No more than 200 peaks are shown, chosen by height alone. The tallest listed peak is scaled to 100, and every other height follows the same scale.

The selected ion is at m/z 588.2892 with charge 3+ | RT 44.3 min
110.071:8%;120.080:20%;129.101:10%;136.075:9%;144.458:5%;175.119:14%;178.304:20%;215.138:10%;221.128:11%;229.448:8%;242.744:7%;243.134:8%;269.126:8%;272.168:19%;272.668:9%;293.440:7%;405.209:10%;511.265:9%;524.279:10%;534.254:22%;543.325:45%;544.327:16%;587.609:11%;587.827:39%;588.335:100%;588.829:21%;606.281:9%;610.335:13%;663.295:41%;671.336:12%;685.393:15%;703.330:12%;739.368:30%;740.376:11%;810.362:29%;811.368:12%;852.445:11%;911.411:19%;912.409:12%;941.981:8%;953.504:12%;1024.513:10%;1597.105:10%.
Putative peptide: ERPQVELTFEETER
Certainty: confident
Modifications: none
Formula: C75H119N21O28
Calculated monoisotopic mass: 1761.8533 Da
Matched intensity: 42%
Bond coverage: 9 of 13
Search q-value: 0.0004
Source protein: Large ribosomal subunit protein mL40 (MRPL40, Q9NQ50)
Position in protein: 100-113
Measured neutral mass: 1761.846 Da
Annotated peaks:
120.080: Imm-F
175.119: y1
215.138: int(LT)
243.134: int(EL)
269.126: b2-NH3
405.209: y3
511.265: b4
534.254: y4
610.335: b5
663.295: y5
739.368: b6
740.376: b6 isotope
810.362: y6
811.368: y6 isotope
852.445: b7
911.411: y7
912.409: y7 isotope
953.504: b8
1024.513: y8

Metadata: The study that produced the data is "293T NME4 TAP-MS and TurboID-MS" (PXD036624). Biological source: Homo sapiens. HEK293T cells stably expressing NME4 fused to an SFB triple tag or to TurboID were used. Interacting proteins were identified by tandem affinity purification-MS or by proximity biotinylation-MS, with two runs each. Sample conditions: strain: HEK293T; material: cells; treatment: bait: NME4. The proteins were cleaved with trypsin. Fragmentation: HCD; instrument: Q Exactive HF.